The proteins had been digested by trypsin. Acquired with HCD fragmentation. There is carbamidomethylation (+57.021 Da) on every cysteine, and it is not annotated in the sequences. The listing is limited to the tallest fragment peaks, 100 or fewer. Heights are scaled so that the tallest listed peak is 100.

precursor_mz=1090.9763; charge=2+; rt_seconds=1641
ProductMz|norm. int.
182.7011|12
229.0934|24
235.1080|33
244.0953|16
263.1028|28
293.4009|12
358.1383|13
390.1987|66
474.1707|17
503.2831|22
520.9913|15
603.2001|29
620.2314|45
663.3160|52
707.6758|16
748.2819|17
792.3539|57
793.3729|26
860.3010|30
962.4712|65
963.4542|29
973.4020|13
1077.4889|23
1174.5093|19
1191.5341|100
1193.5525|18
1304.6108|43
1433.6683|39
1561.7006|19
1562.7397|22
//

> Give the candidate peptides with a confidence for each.
DFNNEQEINDGIECINEK
How sure: almost certain

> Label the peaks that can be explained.
390.1987 y3, 503.2831 y4, 663.3160 y5, 792.3539 y6, 962.4712 y8, 1077.4889 y9, 1191.5341 y10, 1304.6108 y11, 1433.6683 y12, 1561.7006 y13, 263.1028 b2, 620.2314 b5, 748.2819 b6, 1174.5093 y10-17, 474.1707 b4-17, 603.2001 b5-17, 860.3010 b7-17, 973.4020 b8-17, 235.1080 a2, 229.0934 internal NN, 244.0953 internal NE, 358.1383 internal NNE

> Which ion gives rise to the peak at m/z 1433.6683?
m/z: 1433.6683 | Ion: y12 | Description: the last 12 residues (EINDGIECINEK), charge 1+

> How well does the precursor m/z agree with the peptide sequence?
m/z (calc) = 1090.9737; error = +2.4 ppm.